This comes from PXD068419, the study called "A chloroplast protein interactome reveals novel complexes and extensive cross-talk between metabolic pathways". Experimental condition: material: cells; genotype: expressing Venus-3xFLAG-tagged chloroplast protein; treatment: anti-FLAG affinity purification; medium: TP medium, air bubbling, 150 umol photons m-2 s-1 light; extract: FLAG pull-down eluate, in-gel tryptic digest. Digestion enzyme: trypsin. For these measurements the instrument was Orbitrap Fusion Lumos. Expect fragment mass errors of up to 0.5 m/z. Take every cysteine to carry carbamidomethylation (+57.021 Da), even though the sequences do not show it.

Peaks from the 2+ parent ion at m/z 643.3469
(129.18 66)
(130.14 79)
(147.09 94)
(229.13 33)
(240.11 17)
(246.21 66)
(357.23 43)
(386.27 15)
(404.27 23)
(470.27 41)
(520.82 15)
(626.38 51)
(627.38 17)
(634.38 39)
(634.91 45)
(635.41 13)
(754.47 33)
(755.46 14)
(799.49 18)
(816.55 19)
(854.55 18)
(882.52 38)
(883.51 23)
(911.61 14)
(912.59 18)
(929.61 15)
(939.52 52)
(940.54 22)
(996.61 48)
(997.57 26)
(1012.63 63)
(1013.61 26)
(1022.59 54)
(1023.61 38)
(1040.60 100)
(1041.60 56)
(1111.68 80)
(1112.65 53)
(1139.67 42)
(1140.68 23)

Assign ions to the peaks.
y1 +K: 147.09
y2 +V: 246.21
y4 +GT: 404.27
y7 +RQQ: 816.55
y8 +L: 929.61
b2 +[Acetyl]-GE: 229.13
b3 +Q: 357.23
b4 +L: 470.27
b5 +R: 626.38
b6 +Q: 754.47
b7 +Q: 882.52
b8 +G: 939.52
b9 +T: 1040.60
b10 +V: 1139.67
y1-H2O: 129.18
y1-NH3: 130.14
y4-H2O: 386.27
y7-NH3: 799.49
y8-H2O: 911.61
y8-NH3: 912.59
b9-H2O: 1022.59
a7: 854.55
precursor-H2O++: 634.38
b5 isotope: 627.38
b6 isotope: 755.46
b7 isotope: 883.51
b8 isotope: 940.54
b9-H2O isotope: 1023.61
b9 isotope: 1041.60
b10 isotope: 1140.68

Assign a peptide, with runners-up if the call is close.
[Acetyl]-GEQLRQQGTVK - 0.99

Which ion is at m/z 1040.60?
The peak at m/z 1040.60 belongs to b9, i.e. the first 9 residues (GEQLRQQGT), charge 1+.

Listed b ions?
b2, b3, b4, b5, b6, b7, b8, b9 and b10.